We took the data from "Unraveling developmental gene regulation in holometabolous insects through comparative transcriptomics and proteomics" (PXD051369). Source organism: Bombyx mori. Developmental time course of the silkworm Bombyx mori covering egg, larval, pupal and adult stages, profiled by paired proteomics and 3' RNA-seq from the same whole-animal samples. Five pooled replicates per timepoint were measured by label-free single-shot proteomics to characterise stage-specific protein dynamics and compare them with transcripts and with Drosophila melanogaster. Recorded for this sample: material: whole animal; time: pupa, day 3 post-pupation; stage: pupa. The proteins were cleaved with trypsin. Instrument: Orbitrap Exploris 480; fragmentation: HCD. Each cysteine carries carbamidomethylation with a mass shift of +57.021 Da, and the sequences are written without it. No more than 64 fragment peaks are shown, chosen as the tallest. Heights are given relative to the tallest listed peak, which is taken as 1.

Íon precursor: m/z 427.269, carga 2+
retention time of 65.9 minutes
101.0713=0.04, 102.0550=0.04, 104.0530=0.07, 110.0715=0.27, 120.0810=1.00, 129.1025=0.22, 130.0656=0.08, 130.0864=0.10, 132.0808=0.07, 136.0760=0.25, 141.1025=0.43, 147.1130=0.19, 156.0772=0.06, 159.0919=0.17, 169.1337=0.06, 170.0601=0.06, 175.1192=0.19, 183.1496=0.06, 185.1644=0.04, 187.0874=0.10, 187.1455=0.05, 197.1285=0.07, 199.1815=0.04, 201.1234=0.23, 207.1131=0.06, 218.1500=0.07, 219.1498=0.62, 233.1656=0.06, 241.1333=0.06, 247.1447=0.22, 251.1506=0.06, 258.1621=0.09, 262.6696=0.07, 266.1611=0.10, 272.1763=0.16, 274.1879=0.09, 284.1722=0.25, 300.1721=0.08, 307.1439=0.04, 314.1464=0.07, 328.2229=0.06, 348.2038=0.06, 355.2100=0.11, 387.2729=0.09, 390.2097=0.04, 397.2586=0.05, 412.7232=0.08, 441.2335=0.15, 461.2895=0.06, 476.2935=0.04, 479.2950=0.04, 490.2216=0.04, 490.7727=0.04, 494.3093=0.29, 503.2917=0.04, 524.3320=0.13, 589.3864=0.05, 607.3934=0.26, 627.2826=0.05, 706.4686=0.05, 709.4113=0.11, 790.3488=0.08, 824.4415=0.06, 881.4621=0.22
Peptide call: FVLPLHK
Certainty: confident
Molecular formula: C43H68N10O8 | Calculated mass: 852.5222 Da | From protein: Flavin-containing monooxygenase (FMO1, D7PGZ3) | Residues: 311-317 | Organism: Bombyx mori | Order not shown by the fragments: none
Fragment matches:
101.0713=0.04 <?>, 102.0550=0.04 <?>, 104.0530=0.07 <?>, 110.0715=0.27 <imm(H)>, 120.0810=1.00 <imm(F)>, 129.1025=0.22 <y1-H2O>, 130.0656=0.08 <?>, 130.0864=0.10 <y1-NH3>, 132.0808=0.07 <?>, 136.0760=0.25 <?>, 141.1025=0.43 <?>, 147.1130=0.19 <y1>, 156.0772=0.06 <?>, 159.0919=0.17 <?>, 169.1337=0.06 <?>, 170.0601=0.06 <?>, 175.1192=0.19 <?>, 183.1496=0.06 <?>, 185.1644=0.04 <?>, 187.0874=0.10 <?>, 187.1455=0.05 <?>, 197.1285=0.07 <?>, 199.1815=0.04 <?>, 201.1234=0.23 <?>, 207.1131=0.06 <?>, 218.1500=0.07 <?>, 219.1498=0.62 <a2>, 233.1656=0.06 <?>, 241.1333=0.06 <?>, 247.1447=0.22 <b2>, 251.1506=0.06 <LH internal>, 258.1621=0.09 <?>, 262.6696=0.07 <?>, 266.1611=0.10 <y2-H2O>, 272.1763=0.16 <?>, 274.1879=0.09 <?>, 284.1722=0.25 <y2>, 300.1721=0.08 <?>, 307.1439=0.04 <?>, 314.1464=0.07 <?>, 328.2229=0.06 <?>, 348.2038=0.06 <PLH internal>, 355.2100=0.11 <?>, 387.2729=0.09 <?>, 390.2097=0.04 <?>, 397.2586=0.05 <y3>, 412.7232=0.08 <?>, 441.2335=0.15 <?>, 461.2895=0.06 <LPLH internal>, 476.2935=0.04 <?>, 479.2950=0.04 <?>, 490.2216=0.04 <?>, 490.7727=0.04 <?>, 494.3093=0.29 <y4>, 503.2917=0.04 <?>, 524.3320=0.13 <?>, 589.3864=0.05 <?>, 607.3934=0.26 <y5>, 627.2826=0.05 <?>, 706.4686=0.05 <y6>, 709.4113=0.11 <?>, 790.3488=0.08 <?>, 824.4415=0.06 <?>, 881.4621=0.22 <?>
Looks chimeric with: LWVGNGEHIVR/3 at m/z 427.24, with y1 175.12, y2 274.19, b2 300.17, y3 387.27, y4 524.33, y7 824.44, y8 881.46